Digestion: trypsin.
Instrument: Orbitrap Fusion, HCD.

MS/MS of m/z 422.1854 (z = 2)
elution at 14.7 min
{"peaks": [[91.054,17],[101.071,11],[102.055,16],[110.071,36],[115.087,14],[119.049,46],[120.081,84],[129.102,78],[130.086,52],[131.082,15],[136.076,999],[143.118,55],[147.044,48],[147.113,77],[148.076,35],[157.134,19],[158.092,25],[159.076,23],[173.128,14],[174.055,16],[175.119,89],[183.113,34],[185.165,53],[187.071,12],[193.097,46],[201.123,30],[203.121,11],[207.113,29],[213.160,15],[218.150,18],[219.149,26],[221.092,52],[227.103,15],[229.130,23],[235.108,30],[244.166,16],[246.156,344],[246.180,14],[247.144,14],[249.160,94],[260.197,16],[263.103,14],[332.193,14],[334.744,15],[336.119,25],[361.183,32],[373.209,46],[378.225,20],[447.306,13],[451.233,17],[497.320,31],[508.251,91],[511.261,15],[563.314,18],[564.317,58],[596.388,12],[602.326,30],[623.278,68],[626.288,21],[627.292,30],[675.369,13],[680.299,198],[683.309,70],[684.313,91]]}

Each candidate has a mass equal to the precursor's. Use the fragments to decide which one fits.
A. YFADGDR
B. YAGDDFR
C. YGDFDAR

The answer is C.

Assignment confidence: high, 99%
Annotated peaks: 120.08 = immonium F, 136.08 = immonium Y, 158.09 = y1-NH3+, 159.08 = internal-DA-CO, 175.12 = y1+, 187.07 = internal-DA, 193.10 = a2+, 221.09 = b2+, 229.13 = y2-NH3+, 235.11 = internal-DF-CO, 246.16 = y2+, 263.10 = internal-DF, 336.12 = b3+, 361.18 = y3+, 508.25 = y4+, 623.28 = y5+, 680.30 = y6+